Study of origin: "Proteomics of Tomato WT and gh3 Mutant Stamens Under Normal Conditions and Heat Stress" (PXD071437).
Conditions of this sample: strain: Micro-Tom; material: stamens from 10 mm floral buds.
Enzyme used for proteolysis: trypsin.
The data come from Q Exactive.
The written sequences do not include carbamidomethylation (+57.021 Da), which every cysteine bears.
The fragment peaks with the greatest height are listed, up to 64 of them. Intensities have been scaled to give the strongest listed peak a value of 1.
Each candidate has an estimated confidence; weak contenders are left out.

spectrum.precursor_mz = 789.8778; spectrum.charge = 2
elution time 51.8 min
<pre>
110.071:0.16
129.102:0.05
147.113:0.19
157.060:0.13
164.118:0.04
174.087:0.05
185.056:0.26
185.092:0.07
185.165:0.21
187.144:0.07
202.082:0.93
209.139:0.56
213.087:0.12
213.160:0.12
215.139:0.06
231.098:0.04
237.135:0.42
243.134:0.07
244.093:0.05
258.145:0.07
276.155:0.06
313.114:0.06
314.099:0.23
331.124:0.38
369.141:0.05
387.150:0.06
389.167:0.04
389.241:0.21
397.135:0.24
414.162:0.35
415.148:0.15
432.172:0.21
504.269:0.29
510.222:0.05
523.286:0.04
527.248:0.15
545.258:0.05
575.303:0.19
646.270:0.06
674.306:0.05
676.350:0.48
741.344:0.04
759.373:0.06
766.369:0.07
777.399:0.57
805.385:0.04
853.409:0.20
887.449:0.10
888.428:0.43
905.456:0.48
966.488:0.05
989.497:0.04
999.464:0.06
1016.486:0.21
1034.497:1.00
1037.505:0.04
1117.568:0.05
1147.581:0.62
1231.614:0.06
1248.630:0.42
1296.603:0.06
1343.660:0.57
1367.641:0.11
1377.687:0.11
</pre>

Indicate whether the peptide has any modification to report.
Negative.

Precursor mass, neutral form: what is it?
Take the m/z, subtract 1.00728, multiply what remains by 2, and you get 1577.741 Da.

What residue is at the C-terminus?
Residue: lysine (K).

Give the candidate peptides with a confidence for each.
SNETLEQTTADLEK (99%)

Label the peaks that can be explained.
y9 = 1034.497, b2 = 202.082, y10 = 1147.581, y7 = 777.399, y6 = 676.350, y8 = 905.456, y8-NH3 = 888.428, y11 = 1248.630, b3 = 331.124, b4-H2O = 414.162, y4 = 504.269, b2-NH3 = 185.056, b3-NH3 = 314.099, y3 = 389.241, y9-H2O = 1016.486, b4 = 432.172, y5 = 575.303, y1 = 147.113, b5-H2O = 527.248, b4-NH3 = 415.148, ET-H2O internal = 213.087, y12 = 1377.687, y8-H2O = 887.449, TL-CO internal = 187.144, y2-H2O = 258.145, LE internal = 243.134, TL internal = 215.139, y2 = 276.155, y11-NH3 = 1231.614, b3-H2O = 313.114, y1-H2O = 129.102, a2 = 174.087, NE internal = 244.093, b6 = 674.306, b5 = 545.258, TTAD internal = 389.167, ET internal = 231.098

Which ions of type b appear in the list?
b2, b3, b4, b5 and b6.